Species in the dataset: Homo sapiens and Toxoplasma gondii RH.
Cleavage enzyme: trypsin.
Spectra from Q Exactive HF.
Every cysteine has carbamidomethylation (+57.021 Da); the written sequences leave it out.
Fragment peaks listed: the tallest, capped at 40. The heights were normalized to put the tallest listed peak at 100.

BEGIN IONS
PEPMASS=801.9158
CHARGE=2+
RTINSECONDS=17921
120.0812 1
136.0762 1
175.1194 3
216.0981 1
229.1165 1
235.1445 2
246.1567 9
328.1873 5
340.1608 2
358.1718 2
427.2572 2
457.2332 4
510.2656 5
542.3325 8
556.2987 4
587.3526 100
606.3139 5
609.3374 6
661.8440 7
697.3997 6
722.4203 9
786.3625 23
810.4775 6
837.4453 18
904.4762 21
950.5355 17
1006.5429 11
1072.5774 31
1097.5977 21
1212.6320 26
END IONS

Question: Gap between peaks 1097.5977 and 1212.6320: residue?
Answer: Observed difference: 115.0343. Matching residue: aspartate (D). Residue mass: 115.0269.

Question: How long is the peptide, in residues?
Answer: It has 13 residues.

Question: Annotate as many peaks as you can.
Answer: 175.12 -> y1 +R, 510.27 -> y4 +STF, 609.34 -> y5 +V, 722.42 -> y6 +I, 837.45 -> y7 +D, 950.54 -> y8 +L, 1097.60 -> y9 +F, 1212.63 -> y10 +D, 661.84 -> y11-H2O++, 235.14 -> a2, 328.19 -> int. DIV, 120.08 -> immonium F, 136.08 -> immonium Y

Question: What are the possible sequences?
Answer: YVQDFLDIVSTFR
Estimated confidence: very high

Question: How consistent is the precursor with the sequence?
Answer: By calculation the m/z is 801.9118, which means an error of +5.0 ppm.

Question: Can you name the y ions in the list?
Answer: y1, y4, y5, y6, y7, y8, y9 and y10.

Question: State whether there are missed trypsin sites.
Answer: None were missed.